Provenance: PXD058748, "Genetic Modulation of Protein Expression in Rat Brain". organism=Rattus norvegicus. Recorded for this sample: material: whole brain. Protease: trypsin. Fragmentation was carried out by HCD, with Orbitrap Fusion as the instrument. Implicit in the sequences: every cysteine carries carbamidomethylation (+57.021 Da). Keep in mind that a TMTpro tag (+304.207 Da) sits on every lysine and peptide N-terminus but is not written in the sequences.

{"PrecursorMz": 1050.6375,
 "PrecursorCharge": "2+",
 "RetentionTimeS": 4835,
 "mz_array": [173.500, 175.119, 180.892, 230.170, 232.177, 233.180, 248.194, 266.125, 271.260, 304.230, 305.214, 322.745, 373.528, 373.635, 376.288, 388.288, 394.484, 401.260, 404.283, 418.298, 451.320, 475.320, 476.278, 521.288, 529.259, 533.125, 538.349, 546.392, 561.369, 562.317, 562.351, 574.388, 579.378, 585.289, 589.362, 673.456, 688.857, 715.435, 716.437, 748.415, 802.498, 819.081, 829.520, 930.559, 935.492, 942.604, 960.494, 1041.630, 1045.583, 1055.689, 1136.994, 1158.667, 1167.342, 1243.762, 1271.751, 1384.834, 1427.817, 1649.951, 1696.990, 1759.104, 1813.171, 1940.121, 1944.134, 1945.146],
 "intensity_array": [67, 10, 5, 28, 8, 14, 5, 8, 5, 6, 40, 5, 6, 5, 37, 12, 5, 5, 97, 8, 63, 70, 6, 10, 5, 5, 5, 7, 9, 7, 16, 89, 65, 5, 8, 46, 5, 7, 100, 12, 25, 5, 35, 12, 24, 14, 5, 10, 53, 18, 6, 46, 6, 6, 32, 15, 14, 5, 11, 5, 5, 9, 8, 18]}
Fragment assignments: y1 = 451.32, y2 = 579.38, y3 = 716.44, y4 = 829.52, y5 = 942.60, y6 = 1055.69, y9 = 1427.82, y12 = 1696.99, b1 = 404.28, b2 = 475.32, b3 = 574.39, b4 = 673.46, b5 = 802.50, b6 = 930.56, b7 = 1045.58, b8 = 1158.67, b9 = 1271.75, b10 = 1384.83, b12 = 1649.95, y2-18 = 561.37, y2-17 = 562.35, a1 = 376.29, a3 = 546.39, a9 = 1243.76, prec-18^2 = 1041.63, internal HQ = 266.13, intact tag = 305.21
Ranked matches: {"VAVVEQDLIIHQK": "very strong, 99%"}
Mods: only the fixed ones
Explained intensity: 72%
Backbone bonds with an ion: 12 of 12
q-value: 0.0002
Observed mass: 2099.260 Da